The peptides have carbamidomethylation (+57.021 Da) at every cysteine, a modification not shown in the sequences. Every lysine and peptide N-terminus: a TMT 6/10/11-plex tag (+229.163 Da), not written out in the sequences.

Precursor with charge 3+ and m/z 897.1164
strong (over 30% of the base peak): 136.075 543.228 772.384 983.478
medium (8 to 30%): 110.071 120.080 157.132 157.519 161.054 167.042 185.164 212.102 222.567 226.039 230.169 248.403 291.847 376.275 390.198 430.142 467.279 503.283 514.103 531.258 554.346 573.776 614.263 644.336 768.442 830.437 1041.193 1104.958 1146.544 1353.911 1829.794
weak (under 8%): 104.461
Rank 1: CLPGDPNYLVGANCVSVLIDHF 90%
PTMs: only the fixed ones
Elemental formula: C117[13C]4H186N29[15N]O35S2
Calculated mass: 2688.3243 Da
Bond coverage: 8 of 21
From protein: Tight junction protein 1 (TJP1, A0ABI7WNW2)
Organism: Felis catus
Order taken from the database: P3-D5, P6-N7, L9-V15, S16-V17, I19-F22
Assignments:
772.384 → b5
136.075 → immonium Y
983.478 → b7
230.169 → tag ion
503.283 → b2
212.102 → internal PN
120.080 → immonium F
830.437 → y7
1146.544 → b8
531.258 → y4
390.198 → b1
644.336 → y5
110.071 → immonium H

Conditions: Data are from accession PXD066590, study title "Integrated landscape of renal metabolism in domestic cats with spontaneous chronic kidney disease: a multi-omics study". The material is from Felis catus. Sample conditions: material: kidney cortex. The digestion used trypsin. Instrument for these spectra: Orbitrap Fusion Lumos.